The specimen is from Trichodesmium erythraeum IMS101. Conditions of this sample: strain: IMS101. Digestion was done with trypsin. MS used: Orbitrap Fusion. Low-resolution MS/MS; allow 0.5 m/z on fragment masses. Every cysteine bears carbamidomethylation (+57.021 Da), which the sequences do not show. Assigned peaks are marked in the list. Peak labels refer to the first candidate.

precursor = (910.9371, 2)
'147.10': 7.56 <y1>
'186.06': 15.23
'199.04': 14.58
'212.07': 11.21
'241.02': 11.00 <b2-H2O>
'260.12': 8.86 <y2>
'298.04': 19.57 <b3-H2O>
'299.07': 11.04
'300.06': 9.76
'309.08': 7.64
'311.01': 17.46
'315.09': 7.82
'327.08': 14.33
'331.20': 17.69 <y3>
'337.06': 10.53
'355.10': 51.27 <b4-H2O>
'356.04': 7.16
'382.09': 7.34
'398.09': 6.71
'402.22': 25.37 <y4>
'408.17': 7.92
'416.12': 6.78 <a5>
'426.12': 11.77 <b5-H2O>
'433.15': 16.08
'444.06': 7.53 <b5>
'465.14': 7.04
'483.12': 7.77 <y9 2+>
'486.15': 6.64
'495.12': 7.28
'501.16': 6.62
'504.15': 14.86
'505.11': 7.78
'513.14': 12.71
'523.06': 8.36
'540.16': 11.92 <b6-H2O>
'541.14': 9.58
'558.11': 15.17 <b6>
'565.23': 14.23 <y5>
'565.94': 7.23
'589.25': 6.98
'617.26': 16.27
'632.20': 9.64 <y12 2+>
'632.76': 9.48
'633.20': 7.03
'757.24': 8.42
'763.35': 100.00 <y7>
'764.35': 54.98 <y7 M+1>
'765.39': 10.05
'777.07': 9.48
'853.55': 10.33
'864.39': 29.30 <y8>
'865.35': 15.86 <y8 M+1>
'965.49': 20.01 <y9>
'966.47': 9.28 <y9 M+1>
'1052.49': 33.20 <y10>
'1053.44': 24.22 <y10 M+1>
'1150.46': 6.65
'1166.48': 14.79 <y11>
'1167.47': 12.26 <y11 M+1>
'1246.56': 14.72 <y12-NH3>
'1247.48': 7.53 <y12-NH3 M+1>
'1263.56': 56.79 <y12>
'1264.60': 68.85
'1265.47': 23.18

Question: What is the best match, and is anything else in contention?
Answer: EEGGANPNSTTPTYAALK [confident, 99%]